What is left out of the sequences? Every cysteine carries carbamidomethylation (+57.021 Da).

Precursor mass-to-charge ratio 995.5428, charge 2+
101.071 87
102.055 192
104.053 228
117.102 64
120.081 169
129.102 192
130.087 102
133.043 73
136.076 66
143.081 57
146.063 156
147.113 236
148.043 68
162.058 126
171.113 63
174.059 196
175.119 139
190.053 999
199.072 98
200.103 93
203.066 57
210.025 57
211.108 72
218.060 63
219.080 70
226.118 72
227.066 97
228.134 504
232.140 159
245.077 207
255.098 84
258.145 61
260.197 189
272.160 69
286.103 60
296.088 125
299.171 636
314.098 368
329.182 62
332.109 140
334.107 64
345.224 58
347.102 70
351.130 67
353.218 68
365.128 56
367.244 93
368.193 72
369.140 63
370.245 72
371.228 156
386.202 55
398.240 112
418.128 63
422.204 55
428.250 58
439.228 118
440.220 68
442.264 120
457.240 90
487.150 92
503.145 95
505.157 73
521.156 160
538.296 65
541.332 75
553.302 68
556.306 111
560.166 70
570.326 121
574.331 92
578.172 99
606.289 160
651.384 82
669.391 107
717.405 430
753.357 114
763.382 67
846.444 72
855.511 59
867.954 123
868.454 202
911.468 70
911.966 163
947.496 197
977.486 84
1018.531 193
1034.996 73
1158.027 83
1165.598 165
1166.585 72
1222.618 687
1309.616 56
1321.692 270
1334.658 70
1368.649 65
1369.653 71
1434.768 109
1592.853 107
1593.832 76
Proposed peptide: VQAVSALVGFATEPQFLGR (confidence 99%)
Calculated monoisotopic mass: 1989.0684 Da; Bond coverage: 14 of 18; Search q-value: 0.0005; Precursor neutral mass: 1989.071 Da; Order not fixed by the main ion series: V1-Q2, S5-A6, P14-F16
What each peak is: 101.071 [immonium Q], 102.055 [immonium E], 120.081 [immonium F], 175.119 [y1], 211.108 [b2-NH3], 228.134 [b2], 232.140 [y2], 258.145 [internal-AVS], 272.160 [internal-SAL], 299.171 [b3], 329.182 [internal-AVSA], 345.224 [y3], 370.245 [a4], 371.228 [internal-VSAL], 386.202 [internal-QAVS], 398.240 [b4], 538.296 [b6-H2O], 556.306 [b6], 651.384 [b7-H2O], 669.391 [b7], 717.405 [y6], 846.444 [y7], 947.496 [y8], 1018.531 [y9], 1165.598 [y10], 1222.618 [y11], 1321.692 [y12], 1434.768 [y13], 1592.853 [y15]

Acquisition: Taxon: Homo sapiens. Sample details: strain: HEK293T; material: cell lysate; genotype: transient expression of GFP-TLNRD1; treatment: GFP-TLNRD1 bait; medium: DMEM with 10% fetal bovine serum; extract: GFP-Trap pulldown. Protein digestion was performed with trypsin. Data were collected with HCD fragmentation on Orbitrap Fusion Lumos.